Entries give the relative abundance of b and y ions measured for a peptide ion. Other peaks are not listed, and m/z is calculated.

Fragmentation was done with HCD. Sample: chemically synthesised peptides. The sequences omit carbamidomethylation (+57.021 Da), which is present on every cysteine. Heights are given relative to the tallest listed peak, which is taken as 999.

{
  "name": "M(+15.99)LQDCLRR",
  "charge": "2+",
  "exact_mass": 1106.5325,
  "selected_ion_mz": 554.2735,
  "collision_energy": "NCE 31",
  "mz_values": [175.12, 261.13, 302.67, 331.22, 360.18, 389.19, 424.21, 444.30, 480.76, 504.21, 604.33, 719.36, 847.42, 933.43],
  "intensity_values": [450, 160, 999, 10, 80, 80, 150, 20, 150, 150, 320, 90, 60, 130],
  "annotation": ["y1", "b2", "y4++", "y2", "y5++", "b3", "y6++", "y3", "y7++", "b4", "y4", "y5", "y6", "b7"]
}

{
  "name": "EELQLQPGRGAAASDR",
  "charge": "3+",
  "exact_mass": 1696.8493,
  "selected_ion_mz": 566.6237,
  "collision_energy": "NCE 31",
  "mz_values": [175.12, 259.09, 372.18, 402.21, 430.72, 448.22, 479.25, 500.24, 519.25, 543.28, 590.29, 599.82, 613.32, 647.31, 663.85, 720.39, 741.38, 784.91],
  "intensity_values": [230, 160, 40, 10, 20, 20, 999, 20, 20, 509, 20, 829, 20, 80, 500, 430, 20, 50],
  "annotation": ["y1", "b2", "b3", "y8++", "y9++", "y4", "y10++", "b4", "y5", "y11++", "y6", "y12++", "b5", "y7", "y13++", "y14++", "b6", "y15++"]
}

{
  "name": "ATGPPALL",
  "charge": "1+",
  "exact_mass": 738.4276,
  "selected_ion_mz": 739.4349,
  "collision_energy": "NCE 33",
  "mz_values": [230.11, 245.19, 327.17, 413.28, 424.22, 495.26, 510.33, 567.35, 608.34, 668.40],
  "intensity_values": [20, 40, 160, 190, 130, 310, 999, 200, 320, 20],
  "annotation": ["b3", "y2", "b4", "y4", "b5", "b6", "y5", "y6", "b7", "y7"]
}

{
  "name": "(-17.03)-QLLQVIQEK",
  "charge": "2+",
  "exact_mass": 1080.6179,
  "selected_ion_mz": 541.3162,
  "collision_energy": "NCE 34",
  "mz_values": [147.11, 225.12, 276.16, 338.21, 404.21, 466.27, 517.30, 565.33, 616.37, 744.43, 857.51],
  "intensity_values": [380, 100, 310, 340, 340, 340, 829, 200, 999, 370, 80],
  "annotation": ["y1", "b2", "y2", "b3", "y3", "b4", "y4", "b5", "y5", "y6", "y7"]
}

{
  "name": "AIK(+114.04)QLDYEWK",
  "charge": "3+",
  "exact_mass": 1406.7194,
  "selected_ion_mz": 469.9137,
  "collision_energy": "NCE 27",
  "mz_values": [147.11, 185.13, 214.14, 278.17, 313.15, 333.19, 370.67, 427.21, 427.27, 462.23, 555.32, 612.31, 625.30, 668.85, 740.33, 783.44, 853.41, 981.47],
  "intensity_values": [210, 300, 40, 90, 70, 659, 30, 40, 170, 220, 240, 569, 839, 60, 999, 80, 410, 100],
  "annotation": ["y1", "b2", "b3++", "b4++", "y4++", "y2", "y5++", "y6++", "b3", "y3", "b4", "y8++", "y4", "y9++", "y5", "b6", "y6", "y7"]
}

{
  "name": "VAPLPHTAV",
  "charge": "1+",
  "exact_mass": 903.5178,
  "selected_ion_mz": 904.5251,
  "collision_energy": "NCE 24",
  "mz_values": [268.17, 427.23, 478.30, 524.28, 615.36, 637.37, 716.41, 734.42, 787.45, 805.46],
  "intensity_values": [20, 20, 20, 999, 100, 20, 210, 819, 250, 50],
  "annotation": ["b3", "y4", "b5", "y5", "b6", "y6", "b7", "y7", "b8", "y8"]
}

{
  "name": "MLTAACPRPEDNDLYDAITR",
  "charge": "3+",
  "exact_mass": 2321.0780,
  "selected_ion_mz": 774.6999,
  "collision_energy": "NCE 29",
  "mz_values": [175.12, 245.13, 346.18, 417.22, 460.29, 575.31, 711.33, 738.38, 837.91, 851.46, 917.92, 953.44, 988.96, 998.49, 1039.48, 1080.53, 1096.03, 1127.53, 1195.56, 1421.65],
  "intensity_values": [30, 210, 80, 20, 140, 70, 10, 110, 280, 60, 260, 380, 360, 70, 999, 80, 100, 50, 10, 20],
  "annotation": ["y1", "b2", "b3", "b4", "y4", "y5", "y12++", "y6", "y14++", "y7", "y15++", "y16++", "y17++", "b9", "y18++", "y9", "y19++", "b10", "y10", "y12"]
}

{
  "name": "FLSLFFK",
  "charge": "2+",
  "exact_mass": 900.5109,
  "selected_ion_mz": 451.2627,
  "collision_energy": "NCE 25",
  "mz_values": [147.11, 261.16, 294.18, 348.19, 441.25, 554.33, 641.37, 754.45],
  "intensity_values": [20, 190, 90, 80, 70, 40, 999, 190],
  "annotation": ["y1", "b2", "y2", "b3", "y3", "y4", "y5", "y6"]
}

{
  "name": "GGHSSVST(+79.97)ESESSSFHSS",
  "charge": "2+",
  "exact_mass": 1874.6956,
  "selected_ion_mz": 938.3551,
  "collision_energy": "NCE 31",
  "mz_values": [252.11, 330.14, 339.14, 426.17, 525.24, 564.24, 612.27, 651.27, 738.31, 842.32, 881.33, 954.38, 1083.42, 1351.47, 1537.57],
  "intensity_values": [949, 709, 659, 310, 999, 230, 310, 130, 380, 200, 160, 330, 400, 260, 180],
  "annotation": ["b3", "y3", "b4", "b5", "b6", "y5", "b7", "y6", "y7", "b16++", "y16++", "y9", "y10", "y12", "y14"]
}

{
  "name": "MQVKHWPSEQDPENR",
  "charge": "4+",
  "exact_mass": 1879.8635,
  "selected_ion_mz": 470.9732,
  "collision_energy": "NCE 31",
  "mz_values": [175.12, 258.13, 260.11, 289.16, 315.65, 359.17, 418.20, 454.23, 497.75, 515.26, 562.27, 626.30, 630.28, 683.81, 810.41, 811.39],
  "intensity_values": [100, 529, 210, 320, 10, 50, 300, 10, 50, 999, 160, 60, 70, 140, 110, 50],
  "annotation": ["y1", "y4++", "b2", "y2", "y5++", "b3", "y3", "b7++", "b8++", "y4", "b9++", "b10++", "y5", "b11++", "b6", "y13++"]
}

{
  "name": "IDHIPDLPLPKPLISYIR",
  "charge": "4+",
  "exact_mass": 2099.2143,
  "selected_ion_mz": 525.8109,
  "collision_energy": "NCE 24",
  "mz_values": [175.12, 269.65, 288.20, 346.17, 362.89, 366.18, 402.72, 431.26, 432.94, 451.24, 451.27, 470.63, 479.26, 495.31, 507.78, 538.30, 541.33, 543.84, 576.31, 600.38, 648.91, 651.38, 663.05, 691.34, 705.45, 725.43, 781.97, 804.43, 861.52, 1014.56, 1086.67],
  "intensity_values": [10, 40, 50, 140, 20, 100, 120, 60, 500, 180, 60, 20, 240, 40, 30, 330, 10, 739, 20, 130, 999, 40, 20, 470, 20, 140, 30, 370, 290, 50, 60],
  "annotation": ["y1", "y4++", "y2", "b6++", "y9+++", "b3", "b7++", "y7++", "y11+++", "b8++", "y3", "y12+++", "b4", "y8++", "b9++", "y4", "y14+++", "y9++", "b5", "y10++", "y11++", "y5", "y17+++", "b6", "y12++", "b13++", "b14++", "b7", "y7", "b9", "y9"]
}